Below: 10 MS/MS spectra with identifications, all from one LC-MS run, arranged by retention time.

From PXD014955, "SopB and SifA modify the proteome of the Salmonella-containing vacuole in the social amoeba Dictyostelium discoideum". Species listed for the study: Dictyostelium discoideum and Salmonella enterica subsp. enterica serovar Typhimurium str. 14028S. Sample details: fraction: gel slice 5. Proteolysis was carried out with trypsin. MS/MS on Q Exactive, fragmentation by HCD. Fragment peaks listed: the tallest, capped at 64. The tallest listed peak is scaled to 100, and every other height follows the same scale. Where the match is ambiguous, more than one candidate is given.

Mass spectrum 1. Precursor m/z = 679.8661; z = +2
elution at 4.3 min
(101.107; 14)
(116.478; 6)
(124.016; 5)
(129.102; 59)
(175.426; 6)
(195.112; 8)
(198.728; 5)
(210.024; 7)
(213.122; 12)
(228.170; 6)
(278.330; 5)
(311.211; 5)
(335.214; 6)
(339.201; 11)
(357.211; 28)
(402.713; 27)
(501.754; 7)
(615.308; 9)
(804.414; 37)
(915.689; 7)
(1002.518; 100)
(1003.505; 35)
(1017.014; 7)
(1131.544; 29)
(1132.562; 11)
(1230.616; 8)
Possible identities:
1. KVEPTPTTTTQR (90%)
Modifications: none; Error: -1.8 ppm
Matched peaks: 1002.52 (y9) | 804.41 (y7) | 1131.54 (y10) | 357.21 (b3) | 402.71 (y7^2) | 101.11 (a1) | 339.20 (b3-18) | 1230.62 (y11) | 501.75 (y9^2) | 228.17 (b2)

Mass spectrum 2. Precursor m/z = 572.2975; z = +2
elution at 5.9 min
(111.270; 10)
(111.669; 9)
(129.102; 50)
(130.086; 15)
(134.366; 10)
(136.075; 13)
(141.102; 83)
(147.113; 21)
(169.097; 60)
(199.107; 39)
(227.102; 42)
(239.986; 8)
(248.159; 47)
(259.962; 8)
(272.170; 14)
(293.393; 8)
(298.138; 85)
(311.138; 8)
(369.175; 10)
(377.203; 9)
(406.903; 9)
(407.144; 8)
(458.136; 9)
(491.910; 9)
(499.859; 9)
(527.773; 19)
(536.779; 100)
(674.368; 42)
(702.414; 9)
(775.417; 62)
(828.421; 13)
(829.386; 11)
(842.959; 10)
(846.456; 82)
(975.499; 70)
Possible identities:
1. APEATTPVETK (99%)
Modifications: none; Error: -1.3 ppm
Matched peaks: 536.78 (y10^2) | 298.14 (b3) | 141.10 (a2) | 846.46 (y8) | 975.50 (y9) | 775.42 (y7) | 169.10 (b2) | 129.10 (y1-18) | 248.16 (y2) | 674.37 (y6) | 227.10 (internal PE) | 199.11 (internal TP) | 147.11 (y1) | 527.77 (y10-18^2) | 130.09 (y1-17) | 369.18 (b4) | 377.20 (y3)

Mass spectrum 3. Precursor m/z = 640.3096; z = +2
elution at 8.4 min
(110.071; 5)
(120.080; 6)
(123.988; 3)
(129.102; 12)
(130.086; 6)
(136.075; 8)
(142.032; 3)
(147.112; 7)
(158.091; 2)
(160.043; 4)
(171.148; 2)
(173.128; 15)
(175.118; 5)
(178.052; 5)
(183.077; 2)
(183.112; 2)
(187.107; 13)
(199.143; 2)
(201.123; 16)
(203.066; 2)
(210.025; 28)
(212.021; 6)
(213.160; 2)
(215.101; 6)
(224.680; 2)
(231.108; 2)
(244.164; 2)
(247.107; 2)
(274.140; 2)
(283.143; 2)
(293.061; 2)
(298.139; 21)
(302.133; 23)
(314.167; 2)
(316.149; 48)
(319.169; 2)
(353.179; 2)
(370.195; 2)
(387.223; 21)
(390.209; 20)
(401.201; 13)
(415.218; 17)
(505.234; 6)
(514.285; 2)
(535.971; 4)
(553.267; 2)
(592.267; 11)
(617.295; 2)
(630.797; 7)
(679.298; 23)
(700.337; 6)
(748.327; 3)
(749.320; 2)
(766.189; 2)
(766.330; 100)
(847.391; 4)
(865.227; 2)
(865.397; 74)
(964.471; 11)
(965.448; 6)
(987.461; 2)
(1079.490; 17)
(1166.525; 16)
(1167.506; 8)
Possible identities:
1. ISDVVSSSDASGR (99%)
Modifications: none; Error: -0.4 ppm
Matched peaks: 766.33 (y8) | 865.40 (y9) | 316.15 (b3) | 679.30 (y7) | 302.13 (internal SDV) | 298.14 (b3-18) | 387.22 (a4) | 390.21 (y4) | 415.22 (b4) | 1079.49 (y11) | 1166.53 (y12) | 201.12 (b2) | 173.13 (a2) | 401.20 (internal SDVV) | 187.11 (internal VS) | 592.27 (y6) | 964.47 (y10) | 215.10 (internal DV) | 505.23 (y5) | 175.12 (y1) | 847.39 (y9-18) | 748.33 (y8-18) | 514.29 (b5) | 183.11 (b2-18) | 199.14 (internal VV) | 158.09 (y1-17) | 203.07 (internal SD) | 314.17 (internal DVV) | 171.15 (internal VV-28) | 274.14 (internal VSS) | 319.17 (y3)

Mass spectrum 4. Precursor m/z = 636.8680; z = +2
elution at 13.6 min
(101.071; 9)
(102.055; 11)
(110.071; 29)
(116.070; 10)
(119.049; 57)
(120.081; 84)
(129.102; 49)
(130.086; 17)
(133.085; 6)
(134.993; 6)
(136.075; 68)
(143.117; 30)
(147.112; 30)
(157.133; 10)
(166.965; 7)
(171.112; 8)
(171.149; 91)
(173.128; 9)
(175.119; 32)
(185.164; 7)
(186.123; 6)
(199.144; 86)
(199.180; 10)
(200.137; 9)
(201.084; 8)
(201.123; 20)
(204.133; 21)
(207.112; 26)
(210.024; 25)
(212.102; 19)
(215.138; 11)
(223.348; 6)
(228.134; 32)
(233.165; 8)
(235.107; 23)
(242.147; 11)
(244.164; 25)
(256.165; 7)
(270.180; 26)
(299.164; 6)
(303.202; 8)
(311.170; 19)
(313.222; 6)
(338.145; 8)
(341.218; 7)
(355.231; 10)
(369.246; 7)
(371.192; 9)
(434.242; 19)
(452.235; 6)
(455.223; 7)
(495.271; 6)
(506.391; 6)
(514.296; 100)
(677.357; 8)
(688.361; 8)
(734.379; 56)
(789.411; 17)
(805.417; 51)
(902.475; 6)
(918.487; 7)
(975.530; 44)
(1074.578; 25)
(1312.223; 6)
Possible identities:
1. VVVGLAGYPNVGK (99%)
Modifications: none; Error: -1.8 ppm
Matched peaks: 514.30 (y5) | 171.15 (a2) | 199.14 (b2) | 136.08 (Y immonium) | 734.38 (y7) | 805.42 (y8) | 129.10 (y1-18) | 975.53 (y10) | 143.12 (internal GL-28) | 147.11 (y1) | 270.18 (internal VGL) | 1074.58 (y11) | 204.13 (y2) | 311.17 (internal PNV) | 212.10 (internal PN) | 130.09 (y1-17) | 242.15 (internal GLA) | 355.23 (b4) | 303.20 (y3) | 171.11 (internal GL) | 677.36 (y6) | 369.25 (internal VVGL) | 256.17 (internal VVG) | 341.22 (internal VGLA) | 186.12 (y2-18)

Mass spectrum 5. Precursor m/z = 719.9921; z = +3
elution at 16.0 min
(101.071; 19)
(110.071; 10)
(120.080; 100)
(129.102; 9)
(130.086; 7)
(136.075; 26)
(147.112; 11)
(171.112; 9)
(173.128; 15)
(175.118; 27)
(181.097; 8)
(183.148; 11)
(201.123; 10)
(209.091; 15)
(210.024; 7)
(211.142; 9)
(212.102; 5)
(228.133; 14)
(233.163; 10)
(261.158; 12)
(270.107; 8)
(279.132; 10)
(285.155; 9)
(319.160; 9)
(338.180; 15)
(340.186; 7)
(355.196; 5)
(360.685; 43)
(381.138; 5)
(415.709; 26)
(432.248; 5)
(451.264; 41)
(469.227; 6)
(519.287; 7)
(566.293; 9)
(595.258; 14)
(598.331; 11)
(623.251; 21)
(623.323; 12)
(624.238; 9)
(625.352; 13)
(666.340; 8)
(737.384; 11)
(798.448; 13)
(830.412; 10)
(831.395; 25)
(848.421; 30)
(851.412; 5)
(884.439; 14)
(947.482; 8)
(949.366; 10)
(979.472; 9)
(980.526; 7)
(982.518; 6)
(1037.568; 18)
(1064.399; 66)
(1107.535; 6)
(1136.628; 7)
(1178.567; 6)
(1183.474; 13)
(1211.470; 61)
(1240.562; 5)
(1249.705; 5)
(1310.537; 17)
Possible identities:
1. [Gln->pyro-Glu]-QPYNHPNDDFVQPGDLYR (99%)
Modifications: cyclisation to pyroglutamate on the N-terminus; Error: -0.3 ppm
Matched peaks: 120.08 (F immonium) | 1064.40 (b9) | 1211.47 (b10) | 360.69 (y6^2) | 451.26 (y3) | 848.42 (y7) | 175.12 (y1) | 136.08 (Y immonium) | 415.71 (y7-18^2) | 831.40 (y7-17) | 623.25 (b5) | 101.07 (Q immonium) | 1310.54 (b11) | 338.18 (y2) | 209.09 (b2) | 228.13 (internal VQ) | 595.26 (a5) | 1183.47 (a10) | 830.41 (y7-18) | 110.07 (H immonium) | 949.37 (b8) | 566.29 (y4) | 270.11 (internal PGD) | 181.10 (a2) | 947.48 (y8) | 212.10 (internal PN)

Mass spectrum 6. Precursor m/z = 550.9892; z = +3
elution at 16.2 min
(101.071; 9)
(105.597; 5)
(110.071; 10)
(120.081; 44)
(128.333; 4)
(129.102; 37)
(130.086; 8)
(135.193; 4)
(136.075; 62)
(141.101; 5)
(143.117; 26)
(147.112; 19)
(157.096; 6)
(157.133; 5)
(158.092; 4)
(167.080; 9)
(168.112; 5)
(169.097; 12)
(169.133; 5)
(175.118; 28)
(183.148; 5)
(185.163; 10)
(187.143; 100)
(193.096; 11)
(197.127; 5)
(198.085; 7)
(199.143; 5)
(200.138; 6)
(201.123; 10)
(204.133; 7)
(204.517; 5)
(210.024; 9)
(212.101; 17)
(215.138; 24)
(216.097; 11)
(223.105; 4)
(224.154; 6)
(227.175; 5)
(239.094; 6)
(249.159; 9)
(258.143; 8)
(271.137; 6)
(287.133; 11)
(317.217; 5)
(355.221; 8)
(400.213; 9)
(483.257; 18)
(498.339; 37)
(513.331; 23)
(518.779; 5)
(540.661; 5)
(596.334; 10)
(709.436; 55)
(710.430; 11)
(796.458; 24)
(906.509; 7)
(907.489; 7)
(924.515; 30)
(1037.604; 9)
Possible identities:
1. TITGGALLQSPNPIIR (90%)
Modifications: none; Error: -0.4 ppm
Matched peaks: 187.14 (a2) | 709.44 (y6) | 498.34 (y4) | 924.52 (y8) | 175.12 (y1) | 215.14 (b2) | 796.46 (y7) | 483.26 (b6-18) | 212.10 (internal PN) | 287.13 (internal TGGA) | 216.10 (internal QS) | 596.33 (b7-18) | 101.07 (Q immonium) | 1037.60 (y9) | 355.22 (y6^2) | 906.51 (y8-18) | 907.49 (y8-17) | 198.09 (internal QS-18) | 227.18 (internal LL) | 197.13 (b2-18) | 158.09 (y1-17)

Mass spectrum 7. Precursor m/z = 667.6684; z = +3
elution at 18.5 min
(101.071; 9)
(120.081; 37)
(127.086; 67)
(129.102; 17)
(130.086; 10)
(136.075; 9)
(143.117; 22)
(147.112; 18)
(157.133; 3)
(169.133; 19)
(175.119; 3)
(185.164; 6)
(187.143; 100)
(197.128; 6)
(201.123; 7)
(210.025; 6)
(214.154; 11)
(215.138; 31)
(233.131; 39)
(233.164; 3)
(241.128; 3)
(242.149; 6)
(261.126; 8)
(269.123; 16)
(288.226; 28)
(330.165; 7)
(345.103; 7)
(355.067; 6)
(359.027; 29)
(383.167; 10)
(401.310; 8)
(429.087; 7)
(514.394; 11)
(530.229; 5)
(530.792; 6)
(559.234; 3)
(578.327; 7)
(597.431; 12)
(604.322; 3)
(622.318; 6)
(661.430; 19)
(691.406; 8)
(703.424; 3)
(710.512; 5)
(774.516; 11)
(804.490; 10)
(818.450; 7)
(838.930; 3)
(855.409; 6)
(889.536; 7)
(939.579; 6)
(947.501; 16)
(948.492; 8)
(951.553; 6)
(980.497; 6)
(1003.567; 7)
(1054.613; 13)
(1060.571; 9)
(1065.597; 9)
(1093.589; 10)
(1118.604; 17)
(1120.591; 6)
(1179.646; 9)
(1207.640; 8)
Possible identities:
1. M[Oxidation]IGM[Oxidation]ESLFIEDLKDSIK (90%)
Modifications: oxidation on M1 and oxidation on M4; Error: -0.6 ppm
Matched peaks: 233.13 (a2) | 120.08 (F immonium) | 147.11 (y1) | 129.10 (y1-18) | 947.50 (y8) | 130.09 (y1-17) | 1060.57 (y9) | 1207.64 (y10) | 261.13 (b2) | 818.45 (y7) | 530.79 (y9^2) | 197.13 (b2-64) | 604.32 (y10^2) | 703.42 (y6)

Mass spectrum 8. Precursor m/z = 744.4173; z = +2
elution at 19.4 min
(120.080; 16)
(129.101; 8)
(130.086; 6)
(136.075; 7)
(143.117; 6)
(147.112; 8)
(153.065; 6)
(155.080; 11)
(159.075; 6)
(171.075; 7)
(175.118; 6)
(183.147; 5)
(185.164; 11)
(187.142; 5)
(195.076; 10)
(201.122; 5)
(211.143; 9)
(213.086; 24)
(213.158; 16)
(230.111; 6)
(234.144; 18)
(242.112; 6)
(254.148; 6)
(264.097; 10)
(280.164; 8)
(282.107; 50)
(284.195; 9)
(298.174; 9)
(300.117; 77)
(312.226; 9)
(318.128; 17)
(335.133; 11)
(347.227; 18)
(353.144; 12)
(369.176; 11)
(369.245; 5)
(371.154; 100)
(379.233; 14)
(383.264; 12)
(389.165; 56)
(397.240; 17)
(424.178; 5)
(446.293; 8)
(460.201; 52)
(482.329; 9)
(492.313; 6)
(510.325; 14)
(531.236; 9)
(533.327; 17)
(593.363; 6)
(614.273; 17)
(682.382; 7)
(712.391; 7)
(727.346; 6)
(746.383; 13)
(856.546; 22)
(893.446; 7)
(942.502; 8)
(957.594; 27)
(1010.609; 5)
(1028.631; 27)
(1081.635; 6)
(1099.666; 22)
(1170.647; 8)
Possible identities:
1. [Acetyl]-STSAAATLPLSVISK (99%)
Modifications: acetylation on the N-terminus; Error: -2.8 ppm
Matched peaks: 371.15 (b4-18) | 300.12 (b3-18) | 389.17 (b4) | 460.20 (b5) | 1028.63 (y10) | 957.59 (y9) | 213.09 (b2-18) | 1099.67 (y11) | 856.55 (y8) | 234.14 (y2) | 347.23 (y3) | 318.13 (b3) | 614.27 (b7-18) | 397.24 (internal PLSV) | 533.33 (y5) | 213.16 (internal VI) | 510.33 (internal PLSVI) | 185.16 (internal VI-28) | 531.24 (b6) | 298.17 (internal PLS) | 211.14 (internal LP) | 147.11 (y1) | 280.16 (internal PLS-18) | 446.29 (y4) | 129.10 (y1-18) | 230.11 (internal SAA) | 130.09 (y1-17) | 159.08 (internal SA) | 1010.61 (y10-18) | 183.15 (internal LP-28) | 201.12 (internal LS)

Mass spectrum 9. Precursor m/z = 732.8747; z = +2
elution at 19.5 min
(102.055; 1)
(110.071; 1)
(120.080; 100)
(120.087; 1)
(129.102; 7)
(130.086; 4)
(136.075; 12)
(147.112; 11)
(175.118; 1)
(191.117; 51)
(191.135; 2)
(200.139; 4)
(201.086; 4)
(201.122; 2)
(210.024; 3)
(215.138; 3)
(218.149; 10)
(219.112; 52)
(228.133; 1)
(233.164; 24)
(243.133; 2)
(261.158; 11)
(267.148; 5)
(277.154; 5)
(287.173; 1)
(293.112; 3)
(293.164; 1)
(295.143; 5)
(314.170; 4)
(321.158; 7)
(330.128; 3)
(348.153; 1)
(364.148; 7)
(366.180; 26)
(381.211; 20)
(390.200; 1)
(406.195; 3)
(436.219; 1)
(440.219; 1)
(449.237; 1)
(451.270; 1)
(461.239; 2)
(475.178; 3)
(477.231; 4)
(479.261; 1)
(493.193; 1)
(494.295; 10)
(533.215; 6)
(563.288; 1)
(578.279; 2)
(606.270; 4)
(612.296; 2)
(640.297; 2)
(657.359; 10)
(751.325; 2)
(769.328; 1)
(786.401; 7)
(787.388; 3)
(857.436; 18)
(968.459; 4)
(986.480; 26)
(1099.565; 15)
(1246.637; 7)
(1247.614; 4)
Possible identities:
1. AFFLEAEYLYAK (99%)
Modifications: none; Error: +0.8 ppm
Matched peaks: 120.08 (F immonium) | 219.11 (b2) | 191.12 (a2) | 366.18 (b3) | 986.48 (y8) | 233.16 (internal FL-28) | 381.21 (y3) | 857.44 (y7) | 1099.57 (y9) | 136.08 (Y immonium) | 147.11 (y1) | 261.16 (internal FL) | 218.15 (y2) | 494.30 (y4) | 657.36 (y5) | 786.40 (y6) | 129.10 (y1-18) | 1246.64 (y10) | 364.15 (internal AEY) | 267.15 (internal FF-28) | 277.15 (internal YL) | 295.14 (internal FF) | 477.23 (internal AEYL) | 130.09 (y1-17) | 200.14 (y2-18) | 201.09 (internal EA) | 314.17 (internal LEA) | 215.14 (internal LE-28) | 330.13 (internal EAE) | 406.20 (internal EYL) | 293.11 (internal EY) | 243.13 (internal LE) | 201.12 (y2-17) | 461.24 (internal FLEA) | 451.27 (a4) | 390.20 (internal FLE) | 479.26 (b4) | 493.19 (internal EAEY) | 440.22 (internal YLY) | 102.06 (E immonium)

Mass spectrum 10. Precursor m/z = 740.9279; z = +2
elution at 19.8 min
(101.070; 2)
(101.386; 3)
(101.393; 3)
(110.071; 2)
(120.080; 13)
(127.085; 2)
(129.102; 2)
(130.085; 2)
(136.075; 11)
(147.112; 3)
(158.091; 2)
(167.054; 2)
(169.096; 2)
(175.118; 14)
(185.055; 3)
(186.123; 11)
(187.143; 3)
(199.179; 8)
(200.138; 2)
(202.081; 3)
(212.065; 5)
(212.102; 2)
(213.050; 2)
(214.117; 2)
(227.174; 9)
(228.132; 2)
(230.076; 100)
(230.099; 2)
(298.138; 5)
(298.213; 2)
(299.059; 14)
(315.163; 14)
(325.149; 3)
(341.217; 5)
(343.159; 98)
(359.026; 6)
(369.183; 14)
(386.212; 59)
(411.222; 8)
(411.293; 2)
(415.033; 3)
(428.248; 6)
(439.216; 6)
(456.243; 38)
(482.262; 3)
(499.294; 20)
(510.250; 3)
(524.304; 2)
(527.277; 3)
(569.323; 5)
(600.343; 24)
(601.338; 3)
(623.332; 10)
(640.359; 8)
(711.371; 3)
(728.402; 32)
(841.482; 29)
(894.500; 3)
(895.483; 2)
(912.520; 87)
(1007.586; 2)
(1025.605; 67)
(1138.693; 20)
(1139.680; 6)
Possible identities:
1. DNLLIALQTLPNR (99%)
Modifications: none; Error: +0.2 ppm
Matched peaks: 230.08 (b2) | 343.16 (b3) | 912.52 (y8) | 1025.61 (y9) | 386.21 (y3) | 456.24 (b4) | 728.40 (y6) | 841.48 (y7) | 600.34 (y5) | 1138.69 (y10) | 499.29 (y4) | 315.16 (a3) | 175.12 (y1) | 369.18 (y3-17) | 623.33 (b6-17) | 227.17 (internal LL) | 640.36 (b6) | 199.18 (internal LL-28) | 439.22 (b4-17) | 428.25 (a4) | 212.07 (b2-18) | 569.32 (b5) | 341.22 (internal NLL) | 711.37 (y6-17) | 325.15 (b3-18) | 202.08 (a2) | 212.10 (internal PN) | 213.05 (b2-17) | 411.29 (internal LLIA) | 298.21 (internal LIA) | 228.13 (internal NL) | 101.07 (Q immonium) | 158.09 (y1-17) | 200.14 (internal NL-28) | 1007.59 (y9-18)